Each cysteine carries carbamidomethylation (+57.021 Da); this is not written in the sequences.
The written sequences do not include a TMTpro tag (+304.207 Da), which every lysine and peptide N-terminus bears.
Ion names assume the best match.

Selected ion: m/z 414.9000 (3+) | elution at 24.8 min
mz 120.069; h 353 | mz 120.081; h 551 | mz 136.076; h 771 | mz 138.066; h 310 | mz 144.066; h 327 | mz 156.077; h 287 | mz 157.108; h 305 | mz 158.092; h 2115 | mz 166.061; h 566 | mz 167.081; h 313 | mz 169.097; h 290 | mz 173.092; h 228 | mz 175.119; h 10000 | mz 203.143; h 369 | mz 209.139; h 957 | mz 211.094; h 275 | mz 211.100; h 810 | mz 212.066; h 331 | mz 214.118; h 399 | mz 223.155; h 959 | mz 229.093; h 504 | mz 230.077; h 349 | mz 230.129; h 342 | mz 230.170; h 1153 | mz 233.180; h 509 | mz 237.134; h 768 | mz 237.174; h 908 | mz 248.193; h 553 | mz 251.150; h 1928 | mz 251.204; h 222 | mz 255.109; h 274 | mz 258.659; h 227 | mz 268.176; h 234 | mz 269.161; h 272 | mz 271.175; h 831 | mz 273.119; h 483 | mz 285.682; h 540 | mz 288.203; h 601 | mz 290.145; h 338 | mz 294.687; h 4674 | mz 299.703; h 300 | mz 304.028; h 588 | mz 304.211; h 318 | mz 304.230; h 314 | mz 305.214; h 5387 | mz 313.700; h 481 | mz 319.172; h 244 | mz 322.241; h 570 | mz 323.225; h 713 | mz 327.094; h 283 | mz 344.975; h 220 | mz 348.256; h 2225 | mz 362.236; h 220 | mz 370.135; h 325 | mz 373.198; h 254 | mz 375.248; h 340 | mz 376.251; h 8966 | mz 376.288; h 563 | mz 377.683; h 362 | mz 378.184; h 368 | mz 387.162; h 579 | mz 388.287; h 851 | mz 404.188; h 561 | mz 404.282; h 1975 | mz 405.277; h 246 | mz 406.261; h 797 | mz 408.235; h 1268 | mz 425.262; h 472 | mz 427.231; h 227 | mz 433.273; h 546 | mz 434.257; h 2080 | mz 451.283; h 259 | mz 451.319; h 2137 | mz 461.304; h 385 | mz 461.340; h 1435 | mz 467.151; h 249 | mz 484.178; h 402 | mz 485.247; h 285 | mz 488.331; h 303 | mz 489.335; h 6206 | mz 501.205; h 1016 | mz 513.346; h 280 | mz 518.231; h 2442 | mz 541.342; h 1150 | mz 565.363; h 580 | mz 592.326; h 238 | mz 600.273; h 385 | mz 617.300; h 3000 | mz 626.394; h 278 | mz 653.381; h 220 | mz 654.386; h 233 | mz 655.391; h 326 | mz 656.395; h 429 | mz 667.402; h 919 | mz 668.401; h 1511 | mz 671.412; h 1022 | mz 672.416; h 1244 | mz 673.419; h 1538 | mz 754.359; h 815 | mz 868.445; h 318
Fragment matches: 175.119 (y1); 376.251 (b1); 489.335 (b2); 305.214 (whole tag); 617.300 (y5); 518.231 (y4); 348.256 (a1); 158.092 (y1-NH3); 251.150 (internal LH); 461.340 (a2); 501.205 (y4-NH3); 223.155 (internal LH-CO); 209.139 (internal HV-CO); 754.359 (y6); 237.134 (internal HV); 387.162 (y3-NH3); 404.188 (y3); 229.093 (internal NN); 273.119 (y2-NH3); 313.700 (b3^2+); 214.118 (internal VN); 600.273 (y5-NH3); 377.683 (y6^2+); 230.077 (internal ND); 290.145 (y2); 157.108 (y1-H2O); 626.394 (b3)
Best candidate: ALHVNNDR [0.99]
Mods: only the fixed ones
Precursor error: -1.6 ppm
Backbone bonds with an ion: 7 of 7
From protein: Pre-mRNA-processing-splicing factor 8 (Prpf8, G3V6H2)
Observed mass: 1241.678 Da

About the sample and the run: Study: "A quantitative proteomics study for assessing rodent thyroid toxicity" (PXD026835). Sampled organism(s): Rattus norvegicus. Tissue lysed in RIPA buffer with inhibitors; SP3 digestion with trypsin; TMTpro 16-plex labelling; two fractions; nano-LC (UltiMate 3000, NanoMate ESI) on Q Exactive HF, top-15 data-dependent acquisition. Conditions of this sample: strain: Wistar (RjHan:WI), male; material: liver; fraction: 2. Enzymatic digestion was performed using trypsin. MS/MS on Q Exactive HF, fragmentation by HCD.